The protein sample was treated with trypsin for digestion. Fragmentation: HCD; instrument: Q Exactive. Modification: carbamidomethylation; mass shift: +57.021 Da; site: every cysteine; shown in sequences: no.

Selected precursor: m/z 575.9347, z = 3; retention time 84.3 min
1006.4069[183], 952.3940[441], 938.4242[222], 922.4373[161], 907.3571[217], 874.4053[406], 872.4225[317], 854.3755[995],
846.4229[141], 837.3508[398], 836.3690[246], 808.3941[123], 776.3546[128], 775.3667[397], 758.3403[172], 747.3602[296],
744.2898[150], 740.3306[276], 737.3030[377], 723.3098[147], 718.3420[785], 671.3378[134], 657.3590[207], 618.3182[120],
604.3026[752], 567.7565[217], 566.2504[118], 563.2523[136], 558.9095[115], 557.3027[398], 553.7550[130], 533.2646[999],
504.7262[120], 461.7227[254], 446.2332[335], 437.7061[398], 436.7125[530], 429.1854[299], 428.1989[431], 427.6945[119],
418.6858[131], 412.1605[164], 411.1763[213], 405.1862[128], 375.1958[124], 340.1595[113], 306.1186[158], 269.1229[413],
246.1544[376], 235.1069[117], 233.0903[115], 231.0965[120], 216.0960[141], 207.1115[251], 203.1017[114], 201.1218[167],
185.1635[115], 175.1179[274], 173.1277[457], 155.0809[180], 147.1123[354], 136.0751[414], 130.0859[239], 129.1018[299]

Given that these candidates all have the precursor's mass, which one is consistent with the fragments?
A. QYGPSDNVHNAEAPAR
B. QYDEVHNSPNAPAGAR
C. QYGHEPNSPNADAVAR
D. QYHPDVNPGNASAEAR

D. Matched b and y ion counts: 3 for A, 3 for B, 3 for C and 15 for D.

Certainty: 99%
Fragment assignments: 136.0751 imm(Y) | 155.0809 internal PG | 175.1179 y1 | 246.1544 y2 | 269.1229 internal NPG | 340.1595 internal PGNA | 375.1958 y3 | 411.1763 b3-H2O | 412.1605 b3-NH3 | 418.6858 b7-H2O^2 | 427.6945 b7^2 | 428.1989 y9-NH3^2 | 429.1854 b3 | 436.7125 y9^2 | 446.2332 y4 | 504.7262 b9^2 | 533.2646 y5 | 604.3026 y6 | 718.3420 y7 | 723.3098 b6-NH3 | 740.3306 b6 | 758.3403 y8-NH3 | 775.3667 y8 | 836.3690 b7-H2O | 837.3508 b7-NH3 | 854.3755 b7 | 872.4225 y9
Looks chimeric with: TENHFDYVK/2 at m/z 576.77, with 147.1123 y1 | 231.0965 b2 | 671.3378 y5 | 744.2898 b6 | 808.3941 y6 | 907.3571 b7 | 922.4373 y7